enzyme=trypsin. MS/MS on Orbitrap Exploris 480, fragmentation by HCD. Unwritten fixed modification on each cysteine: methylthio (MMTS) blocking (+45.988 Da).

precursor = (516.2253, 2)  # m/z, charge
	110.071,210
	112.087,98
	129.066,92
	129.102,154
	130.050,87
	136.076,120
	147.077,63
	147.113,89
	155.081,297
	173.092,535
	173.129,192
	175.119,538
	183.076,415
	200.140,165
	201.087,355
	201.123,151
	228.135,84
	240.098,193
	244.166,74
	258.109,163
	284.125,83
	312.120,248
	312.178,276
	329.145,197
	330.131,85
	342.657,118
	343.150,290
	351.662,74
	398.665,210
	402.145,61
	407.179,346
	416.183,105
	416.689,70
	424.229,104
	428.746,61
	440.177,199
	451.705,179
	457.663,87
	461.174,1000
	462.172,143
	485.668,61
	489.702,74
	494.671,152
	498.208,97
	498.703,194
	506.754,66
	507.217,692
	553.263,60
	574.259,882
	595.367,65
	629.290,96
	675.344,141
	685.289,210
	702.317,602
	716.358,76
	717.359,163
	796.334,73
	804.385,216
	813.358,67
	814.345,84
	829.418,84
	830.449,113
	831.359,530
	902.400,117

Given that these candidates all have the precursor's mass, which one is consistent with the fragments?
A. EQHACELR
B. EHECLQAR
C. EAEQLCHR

C; EAEQLCHR.

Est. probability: 99%
Annotation:
110.071: Imm-H
112.087: Imm-R-17
173.092: a2
175.119: y1
183.076: b2-18
201.087: b2
240.098: int. EQ-18
258.109: int. EQ
312.120: b3-18
312.178: y2
329.145: int. AEQ
330.131: b3
343.150: y5-17^2
351.662: y5^2
407.179: y6-18^2
416.183: y6^2
440.177: b4-18
451.705: y7^2
461.174: y3
507.217: parent-18^2
553.263: b5-18
574.259: y4
685.289: y5-17
702.317: y5
813.358: y6-18
831.359: y6
902.400: y7